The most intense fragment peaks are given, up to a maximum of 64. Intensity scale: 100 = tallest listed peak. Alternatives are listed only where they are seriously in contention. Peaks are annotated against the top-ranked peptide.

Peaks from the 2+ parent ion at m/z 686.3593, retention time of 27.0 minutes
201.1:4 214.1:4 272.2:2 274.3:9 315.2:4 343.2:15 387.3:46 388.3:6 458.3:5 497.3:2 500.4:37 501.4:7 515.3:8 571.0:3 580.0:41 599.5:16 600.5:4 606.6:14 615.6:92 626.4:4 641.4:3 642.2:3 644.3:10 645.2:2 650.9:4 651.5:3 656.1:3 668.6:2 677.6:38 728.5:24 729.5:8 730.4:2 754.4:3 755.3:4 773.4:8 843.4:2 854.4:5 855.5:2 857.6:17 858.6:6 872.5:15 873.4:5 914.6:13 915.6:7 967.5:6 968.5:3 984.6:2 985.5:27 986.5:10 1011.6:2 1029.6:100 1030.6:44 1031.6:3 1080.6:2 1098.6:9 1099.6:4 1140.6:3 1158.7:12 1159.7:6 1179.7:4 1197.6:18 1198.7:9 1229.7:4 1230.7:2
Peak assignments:
ion	m/z
b3	214.1
y2	274.3
a4	315.2
b4	343.2
y3	387.3
y3 iso1	388.3
b5	458.3
b6-H2O	497.3
y4	500.4
y4 iso1	501.4
b6	515.3
y10 2+	580.0
y5	599.5
y5 iso1	600.5
y11-H2O 2+	606.6
y11 2+	615.6
b7-H2O	626.4
b7	644.3
b7 iso1	645.2
y12 2+	650.9
p-H2O 2+	677.6
y6	728.5
y6 iso1	729.5
b8-H2O	755.3
b8	773.4
b9-H2O	854.4
y7	857.6
y7 iso1	858.6
b9	872.5
b9 iso1	873.4
y8	914.6
y8 iso1	915.6
b10-H2O	967.5
b10	985.5
b10 iso1	986.5
y9-H2O	1011.6
y9	1029.6
y9 iso1	1030.6
b11-H2O	1080.6
b11	1098.6
b11 iso1	1099.6
y10-H2O	1140.6
y10	1158.7
y10 iso1	1159.7
b12-H2O	1179.7
b12	1197.6
b12 iso1	1198.7
y11	1229.7
y11 iso1	1230.7
Proposed peptides:
  AAAEN(deam)GEEVILVR: very strong
Bond coverage: 12 of 12 | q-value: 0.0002 | Neutral mass: 1370.704 Da | Order not shown by the fragments: none

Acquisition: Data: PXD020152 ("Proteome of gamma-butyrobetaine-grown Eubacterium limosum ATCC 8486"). organism=Eubacterium limosum. Sample conditions: strain: ATCC 8486; genome: CP019962.1; material: cells; treatment: gamma-butyrobetaine as growth substrate; dose: 50 mM; medium: defined anaerobic low salt medium. The sample was digested using trypsin. The instrument was Orbitrap Fusion. Fragment masses are of low resolution, good to about 0.5 m/z.